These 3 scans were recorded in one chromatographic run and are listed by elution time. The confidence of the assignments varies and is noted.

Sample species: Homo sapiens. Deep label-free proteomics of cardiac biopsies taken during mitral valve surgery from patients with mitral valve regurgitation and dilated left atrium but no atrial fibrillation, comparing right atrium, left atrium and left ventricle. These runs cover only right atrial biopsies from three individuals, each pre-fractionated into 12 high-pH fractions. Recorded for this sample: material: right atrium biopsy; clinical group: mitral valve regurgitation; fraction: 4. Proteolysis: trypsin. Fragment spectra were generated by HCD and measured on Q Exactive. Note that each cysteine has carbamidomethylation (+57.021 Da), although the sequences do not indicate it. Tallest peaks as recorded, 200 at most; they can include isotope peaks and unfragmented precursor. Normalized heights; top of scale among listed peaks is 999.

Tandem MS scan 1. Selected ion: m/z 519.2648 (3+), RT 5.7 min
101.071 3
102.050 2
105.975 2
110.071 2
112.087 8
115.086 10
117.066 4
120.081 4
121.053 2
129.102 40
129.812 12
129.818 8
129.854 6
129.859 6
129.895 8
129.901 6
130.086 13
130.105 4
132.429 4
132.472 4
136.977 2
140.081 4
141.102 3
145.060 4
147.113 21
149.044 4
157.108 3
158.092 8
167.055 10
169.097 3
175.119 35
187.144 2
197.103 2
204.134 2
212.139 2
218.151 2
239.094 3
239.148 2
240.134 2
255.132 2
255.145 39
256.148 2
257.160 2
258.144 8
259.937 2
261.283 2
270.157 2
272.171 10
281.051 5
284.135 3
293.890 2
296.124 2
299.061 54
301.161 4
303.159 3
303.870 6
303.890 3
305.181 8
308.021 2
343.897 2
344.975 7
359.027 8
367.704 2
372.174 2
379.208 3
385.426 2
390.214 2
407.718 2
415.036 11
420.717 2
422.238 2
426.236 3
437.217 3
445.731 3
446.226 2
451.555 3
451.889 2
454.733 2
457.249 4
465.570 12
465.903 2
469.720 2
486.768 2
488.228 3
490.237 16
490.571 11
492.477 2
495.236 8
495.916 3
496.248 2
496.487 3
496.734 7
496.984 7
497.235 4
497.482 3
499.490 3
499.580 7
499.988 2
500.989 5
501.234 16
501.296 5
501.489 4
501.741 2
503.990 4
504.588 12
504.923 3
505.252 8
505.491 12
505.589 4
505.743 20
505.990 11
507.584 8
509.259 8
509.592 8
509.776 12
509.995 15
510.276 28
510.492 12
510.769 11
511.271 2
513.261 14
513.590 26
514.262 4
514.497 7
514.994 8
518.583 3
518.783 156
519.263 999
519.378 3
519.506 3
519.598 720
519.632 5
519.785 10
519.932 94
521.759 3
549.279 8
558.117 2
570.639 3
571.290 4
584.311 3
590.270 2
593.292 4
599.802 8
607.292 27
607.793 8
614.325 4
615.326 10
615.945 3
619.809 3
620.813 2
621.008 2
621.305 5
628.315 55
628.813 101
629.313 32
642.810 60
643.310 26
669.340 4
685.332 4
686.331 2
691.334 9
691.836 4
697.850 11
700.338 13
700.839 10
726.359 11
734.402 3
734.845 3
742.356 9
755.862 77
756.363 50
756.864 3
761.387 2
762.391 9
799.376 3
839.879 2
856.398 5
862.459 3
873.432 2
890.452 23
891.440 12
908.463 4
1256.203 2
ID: SGRGTGR[Dimethyl]GGGGGGGGGAPR
ID confidence: 85%
Other contenders: something unlisted 15%
Formula: C59H102N28O22
Bonds covered: 15 of 18
Protein: Serine/arginine-rich splicing factor 1 (SRSF1, Q07955)
Peak annotations: y(1) (175.12) | y(2) (272.17) | y(5) (457.25) | y(7) (571.29) | y(8) (628.32) | y(9) (685.33) | y(10) (742.36) | y(11) (799.38) | y(12) (856.40) | y(14)++ (549.28) | y(15)++ (599.80) | b(2) (145.06) | b(3) (301.16) | b(8)++ (379.21) | b(9)++ (407.72) | b(13)++ (521.76) | b(16)++ (607.29) | b(17)++ (642.81) | b(18)++ (691.33) | y(1)-H2O (157.11) | y(1)-NH3 (158.09) | y(2)-NH3 (255.15) | y(17)-NH3++ (697.85) | y(18)-NH3++ (726.36) | b(3)-NH3 (284.14) | a(2) (117.07) | precursor-H2O+++ (513.26) | precursor-NH3+++ (513.59) | precursor+++ (519.26) | imm(R-NH3) (112.09) | y(2)-NH3 isotope (256.15) | precursor+++ isotope (519.60) | precursor+++ 2nd isotope (519.93) | b(16)++ isotope (607.79) | y(8) isotope (629.31) | b(17)++ isotope (643.31) | y(9) isotope (686.33) | b(18)++ isotope (691.84)

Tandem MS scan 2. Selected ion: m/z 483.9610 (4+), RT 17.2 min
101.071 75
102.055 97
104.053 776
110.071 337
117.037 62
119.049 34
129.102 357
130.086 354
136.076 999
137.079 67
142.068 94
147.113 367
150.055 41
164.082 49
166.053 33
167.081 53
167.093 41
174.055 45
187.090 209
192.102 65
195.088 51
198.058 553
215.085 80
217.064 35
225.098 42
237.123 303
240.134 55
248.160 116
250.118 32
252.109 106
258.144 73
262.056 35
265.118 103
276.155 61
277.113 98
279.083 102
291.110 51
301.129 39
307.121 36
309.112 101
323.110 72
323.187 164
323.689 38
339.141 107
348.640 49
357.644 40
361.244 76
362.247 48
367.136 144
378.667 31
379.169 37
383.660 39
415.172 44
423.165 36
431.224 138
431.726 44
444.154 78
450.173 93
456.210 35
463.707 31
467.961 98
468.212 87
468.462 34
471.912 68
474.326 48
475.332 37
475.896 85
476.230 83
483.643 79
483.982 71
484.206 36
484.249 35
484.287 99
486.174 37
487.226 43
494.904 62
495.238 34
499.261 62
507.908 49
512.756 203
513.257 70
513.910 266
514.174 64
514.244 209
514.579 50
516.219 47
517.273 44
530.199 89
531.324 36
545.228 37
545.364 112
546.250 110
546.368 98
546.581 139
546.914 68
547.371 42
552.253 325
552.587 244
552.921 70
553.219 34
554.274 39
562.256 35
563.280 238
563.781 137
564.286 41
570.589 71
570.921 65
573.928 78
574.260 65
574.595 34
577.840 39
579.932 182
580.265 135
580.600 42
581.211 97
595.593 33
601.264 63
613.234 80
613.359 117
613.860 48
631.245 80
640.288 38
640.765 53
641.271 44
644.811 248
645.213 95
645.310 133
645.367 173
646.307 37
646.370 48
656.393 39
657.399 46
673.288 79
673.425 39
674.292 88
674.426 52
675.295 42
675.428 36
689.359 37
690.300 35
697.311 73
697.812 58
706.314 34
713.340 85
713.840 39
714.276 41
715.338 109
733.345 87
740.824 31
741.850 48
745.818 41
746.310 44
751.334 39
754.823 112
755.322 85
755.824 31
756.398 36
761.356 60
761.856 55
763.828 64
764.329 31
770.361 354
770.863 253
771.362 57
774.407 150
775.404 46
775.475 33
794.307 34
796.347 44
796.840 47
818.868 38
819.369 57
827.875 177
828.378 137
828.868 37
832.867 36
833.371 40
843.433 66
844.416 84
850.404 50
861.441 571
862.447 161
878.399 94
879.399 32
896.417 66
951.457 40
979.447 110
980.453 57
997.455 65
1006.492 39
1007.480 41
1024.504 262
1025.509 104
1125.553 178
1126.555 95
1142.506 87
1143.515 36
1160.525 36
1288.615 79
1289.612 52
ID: M[Oxidation]MN[Deamidated]GGHYTYSENRVEK
ID confidence: 65%
Other contenders: MM[Oxidation]N[Deamidated]GGHYTYSENRVEK 30%
Protein: Parkinson disease protein 7 (PARK7, Q99497)
Peak annotations, assuming the first: y(1) (147.11) | y(2) (276.16) | y(4) (531.32) | y(5) (645.37) | y(5)++ (323.19) | y(6) (774.41) | y(7) (861.44) | y(7)++ (431.22) | y(8) (1024.50) | y(8)++ (512.76) | y(9) (1125.55) | y(9)++ (563.28) | y(10) (1288.62) | y(10)++ (644.81) | y(11)++ (713.34) | y(11)+++ (475.90) | y(12)++ (741.85) | y(12)+++ (494.90) | y(13)++ (770.36) | y(13)+++ (513.91) | y(14)++ (827.88) | y(14)+++ (552.25) | b(2) (279.08) | b(6) (645.21) | b(6)++ (323.11) | y(1)-H2O (129.10) | y(1)-NH3 (130.09) | y(2)-H2O (258.14) | y(6)-H2O (756.40) | y(7)-H2O (843.43) | y(7)-NH3 (844.42) | y(8)-H2O (1006.49) | y(8)-NH3 (1007.48) | y(9)-H2O++ (554.27) | y(12)-NH3++ (733.35) | y(13)-H2O++ (761.36) | y(14)-H2O++ (818.87) | y(14)-NH3++ (819.37) | b(2)-CH4SO (215.09) | b(5)-CH4SO (444.15) | b(6)-CH4SO (581.21) | precursor-CH4SO++++ (467.96) | int GH-CO (167.09) | int GH (195.09) | int YT-CO (237.12) | int GGH (252.11) | int YT (265.12) | int HY (301.13) | int N[Deamidated]GGH (367.14) | int GGHY (415.17) | int SENR (487.23) | int ENRV (499.26) | imm(E) (102.06) | imm(M) (104.05) | imm(H) (110.07) | imm(Y) (136.08) | imm(Y) isotope (137.08) | y(5)++ isotope (323.69) | y(7)++ isotope (431.73) | precursor-CH4SO++++ isotope (468.21) | precursor-CH4SO++++ 2nd isotope (468.46) | y(11)+++ isotope (476.23) | y(12)+++ isotope (495.24) | y(8)++ isotope (513.26) | y(13)+++ isotope (514.24) | y(13)+++ 2nd isotope (514.58) | y(14)+++ isotope (552.59) | y(14)+++ 2nd isotope (552.92) | y(9)++ isotope (563.78) | y(9)++ 2nd isotope (564.29) | y(10)++ isotope (645.31) | y(5) isotope (646.37) | y(11)++ isotope (713.84) | y(13)-H2O++ isotope (761.86) | y(13)++ isotope (770.86) | y(13)++ 2nd isotope (771.36) | y(6) isotope (775.40) | y(14)++ isotope (828.38) | y(7) isotope (862.45) | y(8) isotope (1025.51) | y(9) isotope (1126.56) | y(10) isotope (1289.61)

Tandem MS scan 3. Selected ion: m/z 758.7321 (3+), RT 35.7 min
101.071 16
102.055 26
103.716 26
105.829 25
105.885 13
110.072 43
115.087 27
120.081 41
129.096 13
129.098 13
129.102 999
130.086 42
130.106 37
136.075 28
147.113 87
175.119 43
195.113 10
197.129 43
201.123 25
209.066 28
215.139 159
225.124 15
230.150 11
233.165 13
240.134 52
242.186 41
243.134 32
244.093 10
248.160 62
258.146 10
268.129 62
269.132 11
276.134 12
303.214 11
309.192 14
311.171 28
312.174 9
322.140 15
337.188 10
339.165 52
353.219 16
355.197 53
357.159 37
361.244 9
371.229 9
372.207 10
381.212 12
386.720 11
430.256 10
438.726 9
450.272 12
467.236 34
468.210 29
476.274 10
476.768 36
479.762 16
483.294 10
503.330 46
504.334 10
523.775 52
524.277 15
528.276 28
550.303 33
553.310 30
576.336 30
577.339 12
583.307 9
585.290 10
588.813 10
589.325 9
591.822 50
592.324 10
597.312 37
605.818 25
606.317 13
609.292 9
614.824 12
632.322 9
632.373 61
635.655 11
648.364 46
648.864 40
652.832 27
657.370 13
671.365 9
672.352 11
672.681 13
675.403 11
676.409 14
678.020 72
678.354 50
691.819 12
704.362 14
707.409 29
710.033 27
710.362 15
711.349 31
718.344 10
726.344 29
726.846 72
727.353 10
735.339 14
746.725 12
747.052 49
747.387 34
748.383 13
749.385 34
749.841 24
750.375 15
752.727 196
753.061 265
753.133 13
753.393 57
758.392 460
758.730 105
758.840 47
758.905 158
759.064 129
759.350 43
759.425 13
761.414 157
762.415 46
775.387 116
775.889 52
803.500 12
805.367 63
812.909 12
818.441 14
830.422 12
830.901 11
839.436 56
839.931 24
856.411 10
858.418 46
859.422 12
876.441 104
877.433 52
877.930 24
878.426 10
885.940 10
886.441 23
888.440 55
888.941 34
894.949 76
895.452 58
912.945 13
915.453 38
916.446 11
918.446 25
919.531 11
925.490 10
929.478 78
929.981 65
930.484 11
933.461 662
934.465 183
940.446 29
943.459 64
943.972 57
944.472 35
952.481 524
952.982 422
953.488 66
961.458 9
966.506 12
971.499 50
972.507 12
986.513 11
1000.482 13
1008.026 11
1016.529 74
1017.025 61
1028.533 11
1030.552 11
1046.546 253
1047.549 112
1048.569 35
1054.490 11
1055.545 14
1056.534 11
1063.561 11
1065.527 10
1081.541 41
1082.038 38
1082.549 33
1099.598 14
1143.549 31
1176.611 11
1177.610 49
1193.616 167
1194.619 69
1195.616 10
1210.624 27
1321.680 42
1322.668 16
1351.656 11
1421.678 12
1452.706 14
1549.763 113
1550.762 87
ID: ELKPT[Formyl]KPMQFLGDEETVRK
ID confidence: 85%
Other contenders: something unlisted 15%
Formula: C100H164N26O32S
Bonds covered: 15 of 18
Protein: Phosphoglycerate mutase 2 (PGAM2, P15259)
Peak annotations: y(1) (147.11) | y(2) (303.21) | y(4) (503.33) | y(5) (632.37) | y(6) (761.41) | y(6)++ (381.21) | y(7) (876.44) | y(7)++ (438.73) | y(8) (933.46) | y(8)++ (467.24) | y(9) (1046.55) | y(9)++ (523.78) | y(10) (1193.62) | y(10)++ (597.31) | y(11) (1321.68) | y(12) (1452.71) | y(13) (1549.76) | y(13)++ (775.39) | y(14)++ (839.44) | y(16)++ (952.48) | y(17)++ (1016.53) | y(17)+++ (678.02) | b(2) (243.13) | b(3) (371.23) | b(10)++ (614.82) | b(11)++ (671.37) | y(1)-H2O (129.10) | y(1)-NH3 (130.09) | y(6)-H2O++ (372.21) | y(8)-H2O (915.45) | y(9)-H2O (1028.53) | y(11)-NH3++ (652.83) | y(12)-NH3++ (718.34) | y(14)-H2O++ (830.42) | y(15)-H2O++ (894.95) | y(17)-NH3++ (1008.03) | b(2)-H2O (225.12) | b(3)-H2O (353.22) | b(4)-H2O (450.27) | b(6)-H2O (707.41) | b(9)-H2O (1063.56) | b(10)-H2O (1210.62) | b(10)-H2O++ (605.82) | b(14)-H2O++ (812.91) | b(15)-H2O++ (877.43) | a(1) (102.06) | a(2) (215.14) | precursor-H2O+++ (752.73) | precursor+++ (758.73) | int TV (201.12) | int T[Formyl]K-CO (230.15) | int T[Formyl]K-H2O (240.13) | int LK (242.19) | int T[Formyl]K (258.15) | int QF (276.13) | int KPT[Formyl]-H2O (337.19) | int KPT[Formyl] (355.20) | int PMQ (357.16) | int KPT[Formyl]K (483.29) | int PT[Formyl]KPMQ (711.35) | imm(Q) (101.07) | imm(F) (120.08) | y(1)-H2O isotope (130.11) | y(4) isotope (504.33) | y(9)++ isotope (524.28) | b(10)-H2O++ isotope (606.32) | y(17)+++ isotope (678.35) | precursor-H2O+++ isotope (753.06) | precursor-H2O+++ 2nd isotope (753.39) | precursor+++ isotope (759.06) | y(6) isotope (762.42) | y(13)++ isotope (775.89) | y(14)++ isotope (839.93) | b(15)-H2O++ isotope (877.93) | b(15)-H2O++ 2nd isotope (878.43) | y(15)-H2O++ isotope (895.45) | y(8) isotope (934.47) | y(16)++ isotope (952.98) | y(16)++ 2nd isotope (953.49) | y(17)++ isotope (1017.03) | y(9) isotope (1047.55) | y(10) isotope (1194.62) | y(10) 2nd isotope (1195.62) | y(13) isotope (1550.76)